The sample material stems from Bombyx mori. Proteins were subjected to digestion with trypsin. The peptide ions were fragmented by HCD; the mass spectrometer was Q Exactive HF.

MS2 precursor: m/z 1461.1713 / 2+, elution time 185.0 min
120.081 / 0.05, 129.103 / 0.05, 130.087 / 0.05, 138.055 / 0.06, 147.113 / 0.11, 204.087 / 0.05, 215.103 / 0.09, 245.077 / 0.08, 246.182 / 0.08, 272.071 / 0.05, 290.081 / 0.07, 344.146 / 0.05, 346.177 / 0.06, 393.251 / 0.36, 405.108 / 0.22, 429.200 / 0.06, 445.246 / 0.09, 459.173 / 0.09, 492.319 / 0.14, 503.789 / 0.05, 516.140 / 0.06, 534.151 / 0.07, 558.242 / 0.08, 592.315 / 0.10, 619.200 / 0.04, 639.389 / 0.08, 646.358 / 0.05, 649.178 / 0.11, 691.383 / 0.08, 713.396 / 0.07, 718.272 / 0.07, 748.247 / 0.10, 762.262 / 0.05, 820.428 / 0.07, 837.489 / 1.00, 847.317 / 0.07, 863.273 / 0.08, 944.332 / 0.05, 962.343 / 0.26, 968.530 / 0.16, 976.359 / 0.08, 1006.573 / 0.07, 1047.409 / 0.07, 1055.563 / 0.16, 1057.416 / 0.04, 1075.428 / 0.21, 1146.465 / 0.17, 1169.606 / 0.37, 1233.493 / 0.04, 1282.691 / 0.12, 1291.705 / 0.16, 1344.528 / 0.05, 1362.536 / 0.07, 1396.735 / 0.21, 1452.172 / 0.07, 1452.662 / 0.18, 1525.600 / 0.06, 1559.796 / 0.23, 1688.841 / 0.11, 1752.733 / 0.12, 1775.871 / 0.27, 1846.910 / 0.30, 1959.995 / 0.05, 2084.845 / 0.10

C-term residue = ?
Residue: lysine (K).

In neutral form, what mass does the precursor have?
2920.328 Da, the result of (m/z minus 1.00728) times 2.

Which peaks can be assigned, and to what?
- y1, 147.113
- y2, 246.182
- y3, 393.251
- y4, 492.319
- y5, 639.389
- y7, 837.489
- y8, 968.530
- y9, 1055.563
- y10, 1169.606
- y11, 1282.691
- y12, 1396.735
- y13, 1559.796
- y14, 1688.841
- y15, 1775.871
- y16, 1846.910
- y17, 1959.995
- b2, 215.103
- b4, 429.200
- b5, 558.242
- b6, 718.272
- b7, 847.317
- b8, 962.343
- b9, 1075.428
- b10, 1146.465
- b11, 1233.493
- b12, 1362.536
- b13, 1525.600
- b15, 1752.733
- b18, 2084.845
- y1-H2O, 129.103
- y1-NH3, 130.087
- b8-H2O, 944.332
- b9-H2O, 1057.416
- b12-H2O, 1344.528
- precursor-H2O++, 1452.172
- precursor-NH3++, 1452.662
- int. DE, 245.077
- int. EC(+57.02)-H2O, 272.071
- int. EC(+57.02), 290.081
- int. VDE, 344.146
- int. PTF, 346.177
- int. DEC(+57.02), 405.108
- int. PTFV, 445.246
- int. DVDE, 459.173
- int. DEC(+57.02)E, 534.151
- int. PTFVF, 592.315
- int. PTFVFV, 691.383
- immonium F, 120.081

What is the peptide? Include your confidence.
- VDVDEC(+57.02)EDIASEYNINSMPTFVFVK (almost certain, 99%)